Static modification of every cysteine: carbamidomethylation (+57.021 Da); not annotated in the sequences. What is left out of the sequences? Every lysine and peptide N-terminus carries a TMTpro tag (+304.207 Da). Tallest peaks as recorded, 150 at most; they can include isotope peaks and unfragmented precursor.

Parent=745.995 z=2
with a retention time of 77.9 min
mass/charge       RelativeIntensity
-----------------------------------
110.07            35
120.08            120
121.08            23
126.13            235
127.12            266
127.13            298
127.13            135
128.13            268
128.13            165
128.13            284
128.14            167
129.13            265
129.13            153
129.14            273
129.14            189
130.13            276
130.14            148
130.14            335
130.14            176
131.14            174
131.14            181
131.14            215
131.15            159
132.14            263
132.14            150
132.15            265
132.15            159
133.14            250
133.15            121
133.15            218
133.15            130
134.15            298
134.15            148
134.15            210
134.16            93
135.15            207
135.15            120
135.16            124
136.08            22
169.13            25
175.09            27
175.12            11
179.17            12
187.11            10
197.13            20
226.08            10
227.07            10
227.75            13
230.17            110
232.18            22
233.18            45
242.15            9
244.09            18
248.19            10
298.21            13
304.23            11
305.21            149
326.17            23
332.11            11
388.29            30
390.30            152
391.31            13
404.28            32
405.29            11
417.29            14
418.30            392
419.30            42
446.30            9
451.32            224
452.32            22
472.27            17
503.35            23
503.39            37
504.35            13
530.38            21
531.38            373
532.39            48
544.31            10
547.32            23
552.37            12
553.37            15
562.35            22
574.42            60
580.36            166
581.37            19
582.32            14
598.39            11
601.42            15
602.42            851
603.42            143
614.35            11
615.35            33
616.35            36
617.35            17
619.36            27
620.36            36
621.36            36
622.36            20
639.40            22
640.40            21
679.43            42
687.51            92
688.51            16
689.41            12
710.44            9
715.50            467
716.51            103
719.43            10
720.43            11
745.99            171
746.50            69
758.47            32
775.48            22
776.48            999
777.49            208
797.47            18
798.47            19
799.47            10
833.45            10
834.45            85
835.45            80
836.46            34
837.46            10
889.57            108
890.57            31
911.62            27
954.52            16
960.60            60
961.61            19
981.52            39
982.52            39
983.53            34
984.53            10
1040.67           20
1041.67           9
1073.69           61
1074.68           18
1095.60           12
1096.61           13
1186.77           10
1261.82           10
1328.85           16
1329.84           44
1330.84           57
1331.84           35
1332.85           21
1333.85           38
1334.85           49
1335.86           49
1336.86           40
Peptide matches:
1. LLAIPVEK, probability 99%
PTMs: only the fixed ones; Formula: C58[13C]14H125N11[15N]4O17; Explained intensity: 87%; Protein: WD repeat and HMG-box DNA-binding protein 1 (WDHD1, O75717); Measured neutral mass: 1489.975 Da
Peaks accounted for:
776.48 y4
602.42 b3
715.50 b4
418.30 b1
531.38 b2
130.14 tag reporter
134.15 tag reporter
127.13 tag reporter
128.13 tag reporter
130.13 tag reporter
129.14 tag reporter
128.13 tag reporter
127.12 tag reporter
129.13 tag reporter
132.15 tag reporter
132.14 tag reporter
133.14 tag reporter
126.13 tag reporter
451.32 y1
133.15 tag reporter
131.14 tag reporter
134.15 tag reporter
777.49 y4 iso1
135.15 tag reporter
129.14 tag reporter
131.14 tag reporter
130.14 tag reporter
131.14 tag reporter
745.99 precursor++
128.14 tag reporter
580.36 y2
128.13 tag reporter
131.15 tag reporter
132.15 tag reporter
129.13 tag reporter
390.30 a1
132.14 tag reporter
305.21 cleaved tag
130.14 tag reporter
134.15 tag reporter
603.42 b3 iso1
127.13 tag reporter
133.15 tag reporter
135.16 tag reporter
133.15 tag reporter
135.15 tag reporter
889.57 y5
716.51 b4 iso1
134.16 tag reporter
687.51 a4
746.50 precursor++ iso1
1073.69 y7
574.42 a3
960.60 y6
532.39 b2 iso1
419.30 b1 iso1
679.43 y3
503.39 a2
758.47 y4-H2O
890.57 y5 iso1
911.62 b6
169.13 int. PV-CO
326.17 int. PVE
562.35 y2-H2O
452.32 y1 iso1
1040.67 b7
197.13 int. PV
961.61 y6 iso1
581.37 y2 iso1
1074.68 y7 iso1
688.51 a4 iso1
298.21 int. LAI
391.31 a1 iso1
1041.67 b7 iso1

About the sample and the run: The sample comes from Homo sapiens. Sample details: material: cells. The protease here was trypsin. The fragmentation method was HCD.